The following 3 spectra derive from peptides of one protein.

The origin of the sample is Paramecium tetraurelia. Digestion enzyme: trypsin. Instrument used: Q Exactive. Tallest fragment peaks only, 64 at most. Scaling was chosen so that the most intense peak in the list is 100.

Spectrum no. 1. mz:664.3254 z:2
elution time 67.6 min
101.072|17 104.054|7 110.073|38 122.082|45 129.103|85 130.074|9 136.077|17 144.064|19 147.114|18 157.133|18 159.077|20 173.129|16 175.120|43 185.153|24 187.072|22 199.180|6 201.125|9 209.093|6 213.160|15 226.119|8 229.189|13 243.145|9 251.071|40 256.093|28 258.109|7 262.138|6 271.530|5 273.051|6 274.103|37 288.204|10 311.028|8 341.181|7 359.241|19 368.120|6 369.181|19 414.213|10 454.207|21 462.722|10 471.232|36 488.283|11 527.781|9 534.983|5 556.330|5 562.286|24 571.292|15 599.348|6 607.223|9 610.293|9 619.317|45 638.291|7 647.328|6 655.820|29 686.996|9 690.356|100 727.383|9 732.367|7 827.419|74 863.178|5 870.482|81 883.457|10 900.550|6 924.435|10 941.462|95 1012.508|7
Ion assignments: 175.12 = y1, 288.20 = y2, 359.24 = y3, 488.28 = y4, 619.32 = y5, 690.36 = y6, 827.42 = y7, 414.21 = y7 2+, 941.46 = y8, 471.23 = y8 2+, 527.78 = y9 2+, 571.29 = y10 2+, 187.07 = b2, 274.10 = b3, 638.29 = b6, 924.44 = y8-NH3, 462.72 = y8-NH3 2+, 562.29 = y10-H2O 2+, 256.09 = b3-H2O, 369.18 = b4-H2O, 159.08 = a2, 610.29 = a6, 655.82 = precursor-NH3 2+, 173.13 = int. SI-CO, 201.13 = int. SI, 104.05 = immonium M, 110.07 = immonium H
Top hit: DASINHAMEALR (confidence 0.99)

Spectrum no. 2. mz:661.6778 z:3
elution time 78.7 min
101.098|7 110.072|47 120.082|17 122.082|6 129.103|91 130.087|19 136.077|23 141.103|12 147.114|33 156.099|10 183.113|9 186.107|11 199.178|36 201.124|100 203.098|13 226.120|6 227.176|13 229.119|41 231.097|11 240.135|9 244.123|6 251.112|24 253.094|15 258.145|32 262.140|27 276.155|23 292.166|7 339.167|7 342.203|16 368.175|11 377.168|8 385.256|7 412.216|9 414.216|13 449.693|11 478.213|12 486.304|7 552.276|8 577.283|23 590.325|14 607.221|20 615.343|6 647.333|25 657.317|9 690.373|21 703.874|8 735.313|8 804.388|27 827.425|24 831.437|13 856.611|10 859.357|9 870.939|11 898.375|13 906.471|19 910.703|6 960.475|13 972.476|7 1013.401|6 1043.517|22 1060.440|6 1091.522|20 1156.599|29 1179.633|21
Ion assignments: 147.11 = y1, 276.16 = y2, 478.21 = y4, 577.28 = y5, 690.37 = y6, 827.43 = y7, 414.22 = y7 2+, 1179.63 = y11, 590.33 = y11 2+, 657.32 = b6, 804.39 = b7, 972.48 = b9, 1043.52 = b10, 1156.60 = b11, 647.33 = b12 2+, 703.87 = b13 2+, 129.10 = y1-H2O, 130.09 = y1-NH3, 258.15 = y2-H2O, 231.10 = y4-NH3 2+, 183.11 = b2-NH3, 240.14 = int. PAA, 110.07 = immonium H, 120.08 = immonium F
Top hit: KANVDEFPAAIHIVSDEK (confidence 0.99)

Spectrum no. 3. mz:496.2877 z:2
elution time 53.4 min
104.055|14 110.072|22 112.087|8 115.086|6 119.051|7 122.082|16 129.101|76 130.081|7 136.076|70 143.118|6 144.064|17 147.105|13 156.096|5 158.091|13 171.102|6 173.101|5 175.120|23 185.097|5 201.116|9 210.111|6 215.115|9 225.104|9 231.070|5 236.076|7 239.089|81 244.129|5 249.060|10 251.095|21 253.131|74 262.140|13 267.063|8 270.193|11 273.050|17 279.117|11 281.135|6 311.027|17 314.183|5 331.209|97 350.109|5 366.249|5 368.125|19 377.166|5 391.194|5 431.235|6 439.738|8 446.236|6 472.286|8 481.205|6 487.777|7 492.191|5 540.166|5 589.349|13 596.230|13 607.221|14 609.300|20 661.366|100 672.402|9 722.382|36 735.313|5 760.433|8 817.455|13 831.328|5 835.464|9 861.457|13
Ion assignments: 175.12 = y1, 331.21 = y3, 446.24 = y4, 609.30 = y5, 722.38 = y6, 270.19 = b2, 661.37 = b5, 760.43 = b6, 817.46 = b7, 158.09 = y1-NH3, 215.12 = y2-NH3, 314.18 = y3-NH3, 861.46 = y7-NH3, 431.24 = y7-NH3 2+, 366.25 = b3-NH3, 487.78 = precursor-NH3 2+, 112.09 = immonium R-NH3, 136.08 = immonium Y
Top hit: IRIYDVGR (confidence 0.99)

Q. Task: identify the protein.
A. Chromosome undetermined scaffold_11, whole genome shotgun sequence (GSPATT00001149001, A0BIC4).

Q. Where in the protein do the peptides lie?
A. IRIYDVGR (31-38), KANVDEFPAAIHIVSDEK (40-57), DASINHAMEALR (142-153).

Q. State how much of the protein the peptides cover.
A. Out of 217 residues, 38; that is 18%.